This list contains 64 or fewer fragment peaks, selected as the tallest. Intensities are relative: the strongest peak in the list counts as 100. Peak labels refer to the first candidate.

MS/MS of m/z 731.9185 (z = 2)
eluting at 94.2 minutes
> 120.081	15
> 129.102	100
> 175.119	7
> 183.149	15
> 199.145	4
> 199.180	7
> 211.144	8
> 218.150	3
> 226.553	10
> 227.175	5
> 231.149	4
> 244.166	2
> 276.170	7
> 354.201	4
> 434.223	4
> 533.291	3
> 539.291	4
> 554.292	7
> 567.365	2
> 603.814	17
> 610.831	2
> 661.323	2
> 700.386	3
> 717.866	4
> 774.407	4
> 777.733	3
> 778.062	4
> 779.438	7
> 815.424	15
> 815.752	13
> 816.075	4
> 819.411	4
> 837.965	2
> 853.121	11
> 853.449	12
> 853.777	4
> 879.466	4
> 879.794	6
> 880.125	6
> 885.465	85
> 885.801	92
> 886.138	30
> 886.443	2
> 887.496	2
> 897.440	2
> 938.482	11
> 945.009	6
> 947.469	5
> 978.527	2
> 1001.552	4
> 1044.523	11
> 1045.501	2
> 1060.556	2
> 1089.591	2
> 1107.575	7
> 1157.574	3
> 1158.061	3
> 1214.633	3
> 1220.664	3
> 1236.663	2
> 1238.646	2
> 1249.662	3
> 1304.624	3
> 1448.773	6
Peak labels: y2 244.166; y11 1089.591; y12 1236.663; b2 227.175; y1-H2O 129.102; a2 199.180; immonium F 120.081
Suggested sequence: ILFSGDLGVAVFPK
Match probability: 60%

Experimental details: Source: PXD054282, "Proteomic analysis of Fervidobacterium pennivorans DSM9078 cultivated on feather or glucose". The origin of the sample is Fervidobacterium pennivorans DSM 9078. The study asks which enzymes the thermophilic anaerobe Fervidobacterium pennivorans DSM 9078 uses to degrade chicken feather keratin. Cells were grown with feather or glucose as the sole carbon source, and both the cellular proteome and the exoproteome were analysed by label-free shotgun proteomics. The sample: strain: DSM 9078; genome: CP003260. Cleavage enzyme: trypsin. For these measurements the instrument was Orbitrap Exploris 480.